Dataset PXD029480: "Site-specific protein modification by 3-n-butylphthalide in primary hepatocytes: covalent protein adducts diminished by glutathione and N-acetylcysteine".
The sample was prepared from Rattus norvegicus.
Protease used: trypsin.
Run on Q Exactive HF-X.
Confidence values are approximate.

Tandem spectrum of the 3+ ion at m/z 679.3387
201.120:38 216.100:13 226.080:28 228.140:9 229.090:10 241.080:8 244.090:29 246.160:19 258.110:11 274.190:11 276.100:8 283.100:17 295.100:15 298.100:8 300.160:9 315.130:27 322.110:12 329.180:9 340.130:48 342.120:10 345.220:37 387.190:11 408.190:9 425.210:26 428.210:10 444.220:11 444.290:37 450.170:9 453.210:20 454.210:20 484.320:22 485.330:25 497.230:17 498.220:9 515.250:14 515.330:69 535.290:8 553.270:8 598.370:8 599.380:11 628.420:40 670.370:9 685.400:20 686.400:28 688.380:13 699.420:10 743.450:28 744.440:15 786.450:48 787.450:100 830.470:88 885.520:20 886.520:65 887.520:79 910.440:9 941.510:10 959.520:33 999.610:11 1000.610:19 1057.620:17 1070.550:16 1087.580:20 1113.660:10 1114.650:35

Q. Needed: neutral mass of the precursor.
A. It is 2034.994 Da, since (m/z − 1.00728) × 3 gives that value.

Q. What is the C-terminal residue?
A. Arginine, i.e. R.

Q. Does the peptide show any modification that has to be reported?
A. Affirmative: oxidation on M9.

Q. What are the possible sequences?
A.
#1 TVQDALSSM(+15.99)QESDIAVVAR 99%

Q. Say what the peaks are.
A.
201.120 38 b2
216.100 13 ?
226.080 28 ?
228.140 9 ?
229.090 10 ?
241.080 8 ?
244.090 29 ?
246.160 19 y2
258.110 11 ?
274.190 11 ?
276.100 8 ?
283.100 17 ?
295.100 15 ?
298.100 8 ?
300.160 9 ?
315.130 27 int. QDA
322.110 12 int. SSM(+15.99)
329.180 9 b3
340.130 48 ?
342.120 10 ?
345.220 37 y3
387.190 11 int. DALS
408.190 9 ?
425.210 26 ?
428.210 10 ?
444.220 11 ?
444.290 37 y4
450.170 9 int. SSM(+15.99)Q
453.210 20 ?
454.210 20 ?
484.320 22 ?
485.330 25 ?
497.230 17 b5-H2O
498.220 9 b5-NH3
515.250 14 b5
515.330 69 y5
535.290 8 y10-H2O^2+
553.270 8 ?
598.370 8 ?
599.380 11 ?
628.420 40 y6
670.370 9 ?
685.400 20 ?
686.400 28 ?
688.380 13 ?
699.420 10 ?
743.450 28 y7
744.440 15 ?
786.450 48 ?
787.450 100 ?
830.470 88 y8
885.520 20 ?
886.520 65 ?
887.520 79 ?
910.440 9 ?
941.510 10 y9-H2O
959.520 33 y9
999.610 11 ?
1000.610 19 ?
1057.620 17 ?
1070.550 16 y10-NH3
1087.580 20 y10
1113.660 10 ?
1114.650 35 ?

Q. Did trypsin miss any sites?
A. None present.

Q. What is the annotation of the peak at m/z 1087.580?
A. The identity of the m/z 1087.580 peak is y10: the last 10 residues (QESDIAVVAR), charge 1+.